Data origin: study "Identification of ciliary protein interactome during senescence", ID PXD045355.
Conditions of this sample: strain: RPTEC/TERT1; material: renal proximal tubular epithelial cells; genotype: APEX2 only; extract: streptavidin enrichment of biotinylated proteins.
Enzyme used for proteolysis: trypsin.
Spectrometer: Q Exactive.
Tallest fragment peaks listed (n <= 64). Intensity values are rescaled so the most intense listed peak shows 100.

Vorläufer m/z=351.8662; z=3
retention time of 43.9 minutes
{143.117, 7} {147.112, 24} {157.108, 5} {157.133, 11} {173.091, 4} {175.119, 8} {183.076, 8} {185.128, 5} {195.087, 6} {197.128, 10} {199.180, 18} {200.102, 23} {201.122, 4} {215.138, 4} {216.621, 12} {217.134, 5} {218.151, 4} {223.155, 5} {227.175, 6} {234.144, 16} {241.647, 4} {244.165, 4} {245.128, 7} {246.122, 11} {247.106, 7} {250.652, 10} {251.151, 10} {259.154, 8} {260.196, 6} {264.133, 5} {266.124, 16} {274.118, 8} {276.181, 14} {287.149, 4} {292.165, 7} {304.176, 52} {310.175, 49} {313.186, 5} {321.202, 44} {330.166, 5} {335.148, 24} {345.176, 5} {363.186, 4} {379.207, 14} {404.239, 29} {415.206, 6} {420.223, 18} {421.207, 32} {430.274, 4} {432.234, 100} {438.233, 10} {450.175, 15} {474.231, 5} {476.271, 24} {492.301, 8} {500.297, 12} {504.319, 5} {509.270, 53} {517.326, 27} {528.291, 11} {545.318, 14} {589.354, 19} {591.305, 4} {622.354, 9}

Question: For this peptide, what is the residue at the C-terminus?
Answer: Lysine [K].

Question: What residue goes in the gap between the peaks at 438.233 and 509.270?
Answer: The distance between the peaks is 71.037, which fits the residue mass of alanine (A), 71.037.

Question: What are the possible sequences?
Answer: RFQIAQYK - confident, 99%

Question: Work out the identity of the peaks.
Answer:
* 147.112 = y_1+
* 157.133 = internal IA-CO
* 185.128 = internal IA
* 200.102 = internal AQ
* 216.621 = b_3++
* 276.181 = a_2+
* 287.149 = b_2-NH3+
* 292.165 = y_2-H2O+
* 304.176 = b_2+
* 310.175 = y_2+
* 313.186 = internal QIA
* 404.239 = a_3+
* 415.206 = b_3-NH3+
* 420.223 = y_3-H2O+
* 421.207 = y_3-NH3+
* 432.234 = b_3+
* 438.233 = y_3+
* 509.270 = y_4+
* 517.326 = a_4+
* 528.291 = b_4-NH3+
* 545.318 = b_4+
* 622.354 = y_5+

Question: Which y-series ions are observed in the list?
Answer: y1, y2, y3, y4 and y5.

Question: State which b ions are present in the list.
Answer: b2, b3 and b4.

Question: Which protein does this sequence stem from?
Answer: Thymidine kinase, cytosolic (TK1, P04183), residues 42 to 49.